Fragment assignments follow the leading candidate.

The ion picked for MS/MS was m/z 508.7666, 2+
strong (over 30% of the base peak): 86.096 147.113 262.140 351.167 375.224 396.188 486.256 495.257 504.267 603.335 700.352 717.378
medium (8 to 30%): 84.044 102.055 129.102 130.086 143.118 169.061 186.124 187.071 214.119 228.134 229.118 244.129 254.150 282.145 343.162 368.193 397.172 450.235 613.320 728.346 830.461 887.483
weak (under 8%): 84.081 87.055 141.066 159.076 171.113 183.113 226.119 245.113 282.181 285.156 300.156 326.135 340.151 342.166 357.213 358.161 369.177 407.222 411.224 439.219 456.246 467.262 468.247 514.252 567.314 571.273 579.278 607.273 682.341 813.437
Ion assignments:
* 147.113 = y(1)
* 262.140 = y(2)
* 375.224 = y(3)
* 504.267 = y(4)
* 603.335 = y(5)
* 717.378 = y(6)
* 830.461 = y(7)
* 887.483 = y(8)
* 187.071 = b(2)
* 300.156 = b(3)
* 129.102 = y(1)-H2O
* 130.086 = y(1)-NH3
* 244.129 = y(2)-H2O
* 245.113 = y(2)-NH3
* 357.213 = y(3)-H2O
* 486.256 = y(4)-H2O
* 700.352 = y(6)-NH3
* 813.437 = y(7)-NH3
* 407.222 = y(7)-NH3^2
* 169.061 = b(2)-H2O
* 282.145 = b(3)-H2O
* 396.188 = b(4)-H2O
* 397.172 = b(4)-NH3
* 495.257 = b(5)-H2O
* 102.055 = a(1)
* 159.076 = a(2)
* 143.118 = internal GL-CO
* 171.113 = internal GL
* 186.124 = internal NV-CO
* 214.119 = internal NV
* 228.134 = internal LN
* 229.118 = internal VE
* 285.156 = internal GLN
* 340.151 = internal ELD-H2O
* 343.162 = internal NVE
* 358.161 = internal ELD
* 456.246 = internal LNVE
* 84.044 = imm. E-H2O
* 84.081 = imm. K-NH3
* 86.096 = imm. L/I
* 87.055 = imm. N
Hits:
* EGLNVELDK [0.99]
Modifications: none; Elemental formula: C43H73N11O17; Calculated mass: 1015.5186 Da; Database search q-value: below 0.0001; Source protein: succinate dehydrogenase (sdhA, A0A0S3UKA6)

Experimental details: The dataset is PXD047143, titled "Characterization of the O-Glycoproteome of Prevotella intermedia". The sample was sourced from Prevotella intermedia ATCC 25611 = DSM 20706. Sample conditions: strain: ATCC 25611. The sample was digested using trypsin. Measurements were performed with Orbitrap Fusion Lumos as the instrument.